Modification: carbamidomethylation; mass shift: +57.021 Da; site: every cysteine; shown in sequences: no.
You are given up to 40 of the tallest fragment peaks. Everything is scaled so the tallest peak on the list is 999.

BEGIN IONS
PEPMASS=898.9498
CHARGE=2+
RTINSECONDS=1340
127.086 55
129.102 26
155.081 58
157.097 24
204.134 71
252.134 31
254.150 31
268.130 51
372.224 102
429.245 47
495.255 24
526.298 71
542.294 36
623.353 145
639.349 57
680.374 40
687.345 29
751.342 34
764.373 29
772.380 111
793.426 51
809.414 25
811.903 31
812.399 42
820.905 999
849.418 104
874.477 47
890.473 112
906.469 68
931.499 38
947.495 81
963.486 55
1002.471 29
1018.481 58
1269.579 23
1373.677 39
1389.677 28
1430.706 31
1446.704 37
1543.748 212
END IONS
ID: VGPP[Oxidation]GPSGNAGPP[Oxidation]GPPGPAGK (prob. 70%)
Observed mass: 1795.885 Da
Ion assignments:
* 204.134 = y_2
* 372.224 = y_4
* 429.245 = y_5
* 526.298 = y_6
* 623.353 = y_7
* 680.374 = y_8
* 793.426 = y_9
* 890.473 = y_10
* 947.495 = y_11
* 1373.677 = y_16
* 687.345 = y_16 2+
* 1430.706 = y_17
* 1543.748 = y_18
* 772.380 = y_18 2+
* 820.905 = y_19 2+
* 849.418 = y_20 2+
* 157.097 = b_2
* 254.150 = b_3
* 811.903 = y_19-H2O 2+
* 812.399 = y_19-NH3 2+
* 129.102 = a_2
* 127.086 = GP-CO internal
* 155.081 = GP internal
* 252.134 = GPP internal
* 268.130 = GPP[Oxidation] internal

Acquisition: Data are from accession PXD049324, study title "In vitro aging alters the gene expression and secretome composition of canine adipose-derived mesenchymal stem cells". Organism(s): Canis lupus familiaris. 48 h serum-free DMEM conditioned medium; TCA/deoxycholate precipitation, DTT/IAA, trypsin digestion; EASY-nLC 1200 C18 2 h gradient; Q Exactive Plus DDA top-12. The sample: strain: adipose-derived mesenchymal stem cells; material: secretome (conditioned culture medium); health: healthy donor; medium: serum-free DMEM low glucose, 48 h; extract: TCA/deoxycholate protein precipitation, trypsin digest. Proteolysis: trypsin. For these measurements the instrument was Q Exactive Plus.